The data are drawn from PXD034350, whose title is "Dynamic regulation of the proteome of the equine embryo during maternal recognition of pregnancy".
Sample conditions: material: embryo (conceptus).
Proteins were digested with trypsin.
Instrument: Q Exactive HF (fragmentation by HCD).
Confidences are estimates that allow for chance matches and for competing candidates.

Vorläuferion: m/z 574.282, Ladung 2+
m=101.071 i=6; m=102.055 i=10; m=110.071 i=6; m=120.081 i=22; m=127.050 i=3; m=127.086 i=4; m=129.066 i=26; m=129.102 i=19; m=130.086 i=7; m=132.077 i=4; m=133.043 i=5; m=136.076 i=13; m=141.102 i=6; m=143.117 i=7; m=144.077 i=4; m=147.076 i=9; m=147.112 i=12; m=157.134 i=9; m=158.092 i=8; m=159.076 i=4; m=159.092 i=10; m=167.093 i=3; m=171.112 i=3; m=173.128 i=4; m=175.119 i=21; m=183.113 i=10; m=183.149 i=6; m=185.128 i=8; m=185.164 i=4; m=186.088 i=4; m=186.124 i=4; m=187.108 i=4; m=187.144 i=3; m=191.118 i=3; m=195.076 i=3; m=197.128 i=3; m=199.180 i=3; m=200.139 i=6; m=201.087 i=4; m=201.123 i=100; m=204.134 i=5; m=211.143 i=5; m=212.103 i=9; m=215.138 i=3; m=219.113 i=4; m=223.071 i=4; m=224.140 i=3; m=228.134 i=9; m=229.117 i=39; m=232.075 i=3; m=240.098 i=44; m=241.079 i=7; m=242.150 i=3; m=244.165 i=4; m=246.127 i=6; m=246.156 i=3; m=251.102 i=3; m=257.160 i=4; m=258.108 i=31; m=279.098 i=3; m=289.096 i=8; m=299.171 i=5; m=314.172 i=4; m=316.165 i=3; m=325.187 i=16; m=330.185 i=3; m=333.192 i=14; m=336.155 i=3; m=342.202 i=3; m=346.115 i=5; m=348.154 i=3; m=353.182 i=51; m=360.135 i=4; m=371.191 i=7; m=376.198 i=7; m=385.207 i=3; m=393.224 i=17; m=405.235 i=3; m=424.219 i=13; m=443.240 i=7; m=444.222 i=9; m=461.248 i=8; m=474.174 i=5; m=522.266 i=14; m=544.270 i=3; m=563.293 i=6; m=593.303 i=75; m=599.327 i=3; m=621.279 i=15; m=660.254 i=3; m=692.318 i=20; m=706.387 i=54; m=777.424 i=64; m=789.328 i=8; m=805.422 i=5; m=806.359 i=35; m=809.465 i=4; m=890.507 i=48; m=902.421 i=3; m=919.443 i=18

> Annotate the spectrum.
147.112 -> y1, 333.192 -> y2, 461.248 -> y3, 621.279 -> y4, 692.318 -> y5, 806.359 -> y6, 919.443 -> y7, 229.117 -> b2, 342.202 -> b3, 129.102 -> y1-H2O, 130.086 -> y1-NH3, 316.165 -> y2-NH3, 443.240 -> y3-H2O, 444.222 -> y3-NH3, 789.328 -> y6-NH3, 902.421 -> y7-NH3, 201.123 -> a2, 299.171 -> int LNA, 346.115 -> int NAC[Carbamidomethyl], 360.135 -> int AC[Carbamidomethyl]Q, 474.174 -> int NAC[Carbamidomethyl]Q, 101.071 -> immonium Q, 133.043 -> immonium C(cam), 159.092 -> immonium W

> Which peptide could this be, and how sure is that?
DLLNAC[Carbamidomethyl]QWK
Est. probability: 0.99
Competing matches: none found
Apparently also in the isolation window: EQLAIAEFAR, 2+, precursor 574.31. Ions: 175.119 -> y1, 246.156 -> y2, 258.108 -> b2, 371.191 -> b3, 393.224 -> y3, 522.266 -> y4, 593.303 -> y5, 706.387 -> y6, 777.424 -> y7, 890.507 -> y8